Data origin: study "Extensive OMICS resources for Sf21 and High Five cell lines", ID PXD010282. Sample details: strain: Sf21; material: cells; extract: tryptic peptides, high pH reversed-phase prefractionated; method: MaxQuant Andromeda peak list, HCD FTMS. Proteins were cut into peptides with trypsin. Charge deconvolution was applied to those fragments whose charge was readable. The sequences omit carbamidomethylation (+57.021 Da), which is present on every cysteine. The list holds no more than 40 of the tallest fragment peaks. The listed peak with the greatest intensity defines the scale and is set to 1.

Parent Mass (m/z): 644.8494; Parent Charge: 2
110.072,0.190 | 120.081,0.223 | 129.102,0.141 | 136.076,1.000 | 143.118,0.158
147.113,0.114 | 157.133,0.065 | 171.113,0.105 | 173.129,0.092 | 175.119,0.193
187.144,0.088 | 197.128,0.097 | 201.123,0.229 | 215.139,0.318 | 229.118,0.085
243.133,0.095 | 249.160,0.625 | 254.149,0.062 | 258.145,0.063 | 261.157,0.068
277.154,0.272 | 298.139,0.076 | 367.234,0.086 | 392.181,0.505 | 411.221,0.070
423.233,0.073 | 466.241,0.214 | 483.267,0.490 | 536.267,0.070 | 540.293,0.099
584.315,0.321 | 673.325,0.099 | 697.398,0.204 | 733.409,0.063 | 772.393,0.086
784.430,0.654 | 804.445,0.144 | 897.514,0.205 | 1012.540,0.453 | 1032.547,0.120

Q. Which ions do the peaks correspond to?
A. y1 = 175.119, y4 = 483.267, y5 = 584.315, y6 = 697.398, y7 = 784.430, y8 = 897.514, y9 = 1012.540, b2 = 277.154, b3 = 392.181, y4-NH3 = 466.241, a2 = 249.160, int. IS-CO = 173.129, int. IT-CO = 187.144, int. IT-H2O = 197.128, int. IS = 201.123, int. IT = 215.139, int. LD = 229.118, imm Y = 136.076

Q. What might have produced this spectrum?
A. YLDISITPPNR
How sure: 99%

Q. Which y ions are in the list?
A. y1, y4, y5, y6, y7, y8 and y9.